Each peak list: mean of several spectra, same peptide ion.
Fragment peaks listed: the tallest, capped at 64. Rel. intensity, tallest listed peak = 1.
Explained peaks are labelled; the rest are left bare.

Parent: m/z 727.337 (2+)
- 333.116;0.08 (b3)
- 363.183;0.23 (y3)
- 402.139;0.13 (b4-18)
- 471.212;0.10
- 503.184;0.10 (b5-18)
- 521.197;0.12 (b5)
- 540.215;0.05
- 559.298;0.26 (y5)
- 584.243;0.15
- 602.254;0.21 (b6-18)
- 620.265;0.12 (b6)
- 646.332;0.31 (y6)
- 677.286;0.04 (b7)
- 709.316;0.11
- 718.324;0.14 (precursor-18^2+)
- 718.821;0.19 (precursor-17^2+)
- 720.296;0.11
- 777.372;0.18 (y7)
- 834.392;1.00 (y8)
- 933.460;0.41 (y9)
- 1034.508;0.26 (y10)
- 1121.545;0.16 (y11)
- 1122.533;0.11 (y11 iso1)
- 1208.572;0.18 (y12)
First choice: MNSSTVGMSPVSEK
Confidence: 99%
Also possible: none
Mods: none; Molecular formula: C58H100N16O23S2; Explained intensity: 89%; Order taken from the database: M1-N2, P10-V11, S12-K14

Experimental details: The sample is from Zea mays. Frag. method: CID.